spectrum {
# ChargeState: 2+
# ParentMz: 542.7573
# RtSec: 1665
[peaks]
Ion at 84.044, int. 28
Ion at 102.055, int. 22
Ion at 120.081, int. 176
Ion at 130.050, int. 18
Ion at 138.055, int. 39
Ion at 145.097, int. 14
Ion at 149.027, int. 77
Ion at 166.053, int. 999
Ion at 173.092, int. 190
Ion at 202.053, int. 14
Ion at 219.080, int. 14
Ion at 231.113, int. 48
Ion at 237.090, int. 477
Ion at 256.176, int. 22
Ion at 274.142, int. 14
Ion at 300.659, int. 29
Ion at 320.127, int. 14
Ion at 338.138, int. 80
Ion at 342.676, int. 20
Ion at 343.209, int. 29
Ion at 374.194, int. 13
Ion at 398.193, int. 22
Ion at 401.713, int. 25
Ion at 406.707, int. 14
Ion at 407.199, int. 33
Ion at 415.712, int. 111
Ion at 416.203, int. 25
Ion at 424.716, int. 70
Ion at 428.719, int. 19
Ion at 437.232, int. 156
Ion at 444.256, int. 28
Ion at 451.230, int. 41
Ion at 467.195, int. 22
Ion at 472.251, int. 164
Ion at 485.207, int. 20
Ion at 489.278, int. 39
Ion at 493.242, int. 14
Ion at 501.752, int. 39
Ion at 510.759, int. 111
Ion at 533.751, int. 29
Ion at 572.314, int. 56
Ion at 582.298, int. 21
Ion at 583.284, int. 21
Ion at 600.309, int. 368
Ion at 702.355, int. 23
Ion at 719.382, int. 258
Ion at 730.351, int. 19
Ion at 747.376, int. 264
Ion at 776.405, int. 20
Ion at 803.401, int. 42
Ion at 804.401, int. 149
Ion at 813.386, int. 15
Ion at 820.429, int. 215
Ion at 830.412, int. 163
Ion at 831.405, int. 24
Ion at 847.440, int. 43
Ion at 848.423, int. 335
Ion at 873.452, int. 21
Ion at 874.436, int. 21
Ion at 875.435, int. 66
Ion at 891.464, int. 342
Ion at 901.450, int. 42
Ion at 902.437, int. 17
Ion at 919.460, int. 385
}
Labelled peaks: y1+ 166.05; y2+ 237.09; b8+ 919.46; b5+ 600.31; a8+ 891.46; b7+ 848.42; b6+ 747.38; a6+ 719.38; a7+ 820.43; y2-CH4SO+ 173.09; imm. F 120.08; b4+ 472.25; b7-H2O+ 830.41; precursor-CH4SO++ 510.76; b7-H2O++ 415.71; y3+ 338.14; b7++ 424.72; a5+ 572.31; b8-H2O+ 901.45; b8-H2O++ 451.23; b5++ 300.66; b3+ 343.21; precursor-H2O++ 533.75; a4+ 444.26; imm. E-H2O 84.04; b7-NH3++ 416.20; b7-NH3+ 831.41; b2+ 256.18; y4-H2O+ 467.20; imm. E 102.06; b5-H2O+ 582.30; b5-NH3+ 583.28; y4+ 485.21; b6-NH3+ 730.35; b8-NH3+ 902.44; y2-H2O+ 219.08; y3-H2O+ 320.13; b6++ 374.19
Matches:
* RVSEQFTAM[Oxidation] [99%]
Modified residues: oxidation on M9
Molecular formula: C45H73N13O16S
Calculated monoisotopic mass: 1083.5019 Da
Precursor error: -1.7 ppm
Intensity explained: 84%
Backbone bonds with an ion: 7 of 8
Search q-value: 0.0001
Observed mass: 1083.500 Da
Termini: one end was not made by the enzyme

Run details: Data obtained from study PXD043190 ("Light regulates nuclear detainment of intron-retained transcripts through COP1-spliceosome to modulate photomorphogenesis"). The biological source of the sample is Arabidopsis thaliana. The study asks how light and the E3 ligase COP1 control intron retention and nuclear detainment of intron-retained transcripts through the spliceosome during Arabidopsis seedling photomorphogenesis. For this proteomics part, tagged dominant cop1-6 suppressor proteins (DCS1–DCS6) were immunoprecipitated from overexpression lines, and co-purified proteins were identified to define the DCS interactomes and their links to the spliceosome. Conditions of this sample: genotype: DCS1 overexpression (YFP tag); treatment: immunoprecipitation bait DCS1 (YFP tag). Proteins were subjected to digestion with trypsin. The spectra come from Orbitrap Fusion, and fragmentation was by HCD.